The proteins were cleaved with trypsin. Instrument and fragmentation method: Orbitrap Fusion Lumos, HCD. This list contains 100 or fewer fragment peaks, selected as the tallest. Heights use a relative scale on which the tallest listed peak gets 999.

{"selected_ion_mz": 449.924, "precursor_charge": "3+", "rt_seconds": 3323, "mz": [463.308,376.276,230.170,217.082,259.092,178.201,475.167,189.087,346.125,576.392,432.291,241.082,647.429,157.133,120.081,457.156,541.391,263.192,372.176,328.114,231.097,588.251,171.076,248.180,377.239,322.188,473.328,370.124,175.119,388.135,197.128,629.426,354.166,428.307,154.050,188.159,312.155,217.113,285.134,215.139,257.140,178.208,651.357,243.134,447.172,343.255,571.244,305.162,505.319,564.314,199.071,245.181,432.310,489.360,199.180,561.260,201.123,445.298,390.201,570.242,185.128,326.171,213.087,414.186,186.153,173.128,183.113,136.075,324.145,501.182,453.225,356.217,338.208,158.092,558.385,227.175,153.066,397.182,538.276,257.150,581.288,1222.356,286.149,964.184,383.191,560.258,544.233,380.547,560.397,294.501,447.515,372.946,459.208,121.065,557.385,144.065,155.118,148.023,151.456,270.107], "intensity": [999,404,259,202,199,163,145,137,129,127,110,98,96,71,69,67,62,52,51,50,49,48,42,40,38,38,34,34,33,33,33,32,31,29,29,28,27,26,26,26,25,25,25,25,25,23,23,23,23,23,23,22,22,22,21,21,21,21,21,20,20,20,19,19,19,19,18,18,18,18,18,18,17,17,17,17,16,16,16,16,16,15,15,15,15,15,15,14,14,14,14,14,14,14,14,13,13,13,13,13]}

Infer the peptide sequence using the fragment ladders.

The precursor ion at m/z 449.924 carries charge 3+, so its neutral mass is 1346.750 Da.

From the C-terminus, the y series, with water plus one proton (19.018) as its origin:
y1 376.276: +357.258 = K(+229.16)
y2 463.308: +87.032 = S
y3 576.392: +113.084 = L/I
y4 647.429: +71.037 = A
Final y -> MH+: 700.33 = unidentified residues

b-ion series, N-terminus onward, starting at 1.007 (a proton):
b2 217.082: +216.075 = a gap that fits D + T, or E + S (order open)
b3 346.125: +129.043 = E
b4 475.167: +129.042 = E
b5 588.251: +113.084 = L/I

Joining the ladders at b 588.251 and y 647.429: 113.08 = L/I

Putting the steps together: [gap 216.075]EELLALSK[TMT6plex]. This is not a full sequence. L is written for L/I.

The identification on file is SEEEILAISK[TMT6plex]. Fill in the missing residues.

- SE: calculated 216.075, observed 216.075
Total: 1346.750 Da calculated, 1346.750 Da from the precursor.

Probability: 99%
Fragment matches:
463.308 → y2
376.276 → y1
230.170 → tag ion
217.082 → b2
259.092 → internal EE
475.167 → b4
189.087 → a2
346.125 → b3
576.392 → y3
241.082 → internal EE-H2O
647.429 → y4
157.133 → internal LA-CO
457.156 → b4-H2O
372.176 → internal EEI
328.114 → b3-H2O
231.097 → internal EE-CO
588.251 → b5
370.124 → internal EEE-H2O
388.135 → internal EEE
354.166 → internal EEI-H2O
215.139 → internal EI-CO
243.134 → internal EI
447.172 → a4
199.071 → b2-H2O
199.180 → internal IL-CO
201.123 → internal IS
445.298 → y2-H2O
570.242 → b5-H2O
185.128 → internal LA
173.128 → internal IS-CO
183.113 → internal IS-H2O
356.217 → internal EIL
338.208 → internal EIL-H2O
558.385 → y3-H2O
227.175 → internal IL
560.258 → a5